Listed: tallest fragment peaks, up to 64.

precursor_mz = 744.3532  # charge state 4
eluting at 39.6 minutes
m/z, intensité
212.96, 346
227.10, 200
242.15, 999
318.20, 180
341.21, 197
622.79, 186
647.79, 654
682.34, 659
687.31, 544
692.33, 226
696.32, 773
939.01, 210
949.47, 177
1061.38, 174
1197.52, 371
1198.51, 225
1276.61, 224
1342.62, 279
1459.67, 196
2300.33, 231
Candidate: IQVSSEKEPAADAGAEPPPTDSDPTYSSK, probable, 90%
Formula: C126H196N32O51
Theoretical neutral mass: 2973.3727 Da
Error: +3.7 ppm
Intensity explained: 66%
Bonds covered: 7 of 28
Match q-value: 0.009
Annotated peaks: 227.10: internal EP | 242.15: b2 | 341.21: b3 | 647.79: y12++ | 682.34: y6 | 687.31: y13-H2O++ | 692.33: b14++ | 696.32: y13++ | 1197.52: y11

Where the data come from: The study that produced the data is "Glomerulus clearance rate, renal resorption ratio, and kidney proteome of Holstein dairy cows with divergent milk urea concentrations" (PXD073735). Sampled organism(s): Bos taurus. Conditions of this sample: strain: German Holstein; material: kidney cortex and medulla; medium: total mixed ration, 15% crude protein. For digestion, trypsin was used. Acquisition instrument: Q Exactive HF.